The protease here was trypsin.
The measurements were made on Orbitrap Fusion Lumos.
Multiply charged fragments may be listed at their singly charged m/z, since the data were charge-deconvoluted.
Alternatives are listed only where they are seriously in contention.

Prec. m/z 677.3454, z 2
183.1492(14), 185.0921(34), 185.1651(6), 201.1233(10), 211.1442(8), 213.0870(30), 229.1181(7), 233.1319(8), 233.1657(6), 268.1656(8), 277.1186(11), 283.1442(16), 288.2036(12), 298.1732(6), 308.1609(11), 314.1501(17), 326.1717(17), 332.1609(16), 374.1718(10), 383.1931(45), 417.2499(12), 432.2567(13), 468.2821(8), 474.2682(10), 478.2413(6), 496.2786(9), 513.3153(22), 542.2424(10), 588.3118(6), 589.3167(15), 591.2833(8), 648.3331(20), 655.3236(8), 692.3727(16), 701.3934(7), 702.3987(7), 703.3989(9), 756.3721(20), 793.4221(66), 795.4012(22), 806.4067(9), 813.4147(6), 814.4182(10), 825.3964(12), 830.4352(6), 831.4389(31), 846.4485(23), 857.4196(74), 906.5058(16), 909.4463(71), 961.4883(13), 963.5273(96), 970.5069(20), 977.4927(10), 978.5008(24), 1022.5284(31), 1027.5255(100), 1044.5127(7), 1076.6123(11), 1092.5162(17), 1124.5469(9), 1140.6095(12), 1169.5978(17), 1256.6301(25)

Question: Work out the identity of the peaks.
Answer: 432.26 y_4, 648.33 y_6, 795.40 y_7, 909.45 y_8, 1022.53 y_9, 1169.60 y_10, 1256.63 y_11, 185.09 b_2, 332.16 b_3, 314.15 b_3-H2O

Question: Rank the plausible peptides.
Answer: PSFINFTDASVR
Estimated confidence: 98%

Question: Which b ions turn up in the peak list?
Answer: b2 and b3.

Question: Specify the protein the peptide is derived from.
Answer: Protein SKG3 (SKG3, Q06315), residues 153 to 164.